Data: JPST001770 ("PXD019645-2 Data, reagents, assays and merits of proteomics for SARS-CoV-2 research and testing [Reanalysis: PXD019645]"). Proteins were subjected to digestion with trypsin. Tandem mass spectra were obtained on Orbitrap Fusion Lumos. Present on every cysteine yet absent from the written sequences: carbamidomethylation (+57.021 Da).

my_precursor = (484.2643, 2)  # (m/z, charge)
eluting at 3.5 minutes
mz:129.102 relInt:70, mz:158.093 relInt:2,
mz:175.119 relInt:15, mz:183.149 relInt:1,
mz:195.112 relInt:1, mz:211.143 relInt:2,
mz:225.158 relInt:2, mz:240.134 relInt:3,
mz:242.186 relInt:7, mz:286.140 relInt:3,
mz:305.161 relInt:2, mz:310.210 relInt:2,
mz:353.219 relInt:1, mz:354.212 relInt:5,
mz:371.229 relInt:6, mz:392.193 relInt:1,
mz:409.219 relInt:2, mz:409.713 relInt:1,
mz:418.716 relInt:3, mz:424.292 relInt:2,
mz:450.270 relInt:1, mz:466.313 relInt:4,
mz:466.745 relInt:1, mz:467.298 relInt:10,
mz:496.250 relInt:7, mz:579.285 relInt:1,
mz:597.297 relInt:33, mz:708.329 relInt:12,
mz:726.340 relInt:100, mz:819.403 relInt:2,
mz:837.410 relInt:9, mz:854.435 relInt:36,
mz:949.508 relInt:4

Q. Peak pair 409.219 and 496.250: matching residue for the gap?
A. With a residue mass of 87.032, serine (S) matches the gap of 87.031.

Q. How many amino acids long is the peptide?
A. It contains 8 residues.

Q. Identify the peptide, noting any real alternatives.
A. LKETSSFR (prob. 0.99)

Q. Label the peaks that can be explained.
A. 175.119 is y1, 409.219 is y3, 496.250 is y4, 597.297 is y5, 726.340 is y6, 854.435 is y7, 242.186 is b2, 371.229 is b3, 158.093 is y1-17, 305.161 is y2-17, 392.193 is y3-17, 579.285 is y5-18, 708.329 is y6-18, 837.410 is y7-17, 418.716 is y7-18(2+), 225.158 is b2-17, 353.219 is b3-18

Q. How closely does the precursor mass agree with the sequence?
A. Theoretical m/z = 484.2640, thus error = +0.6 ppm.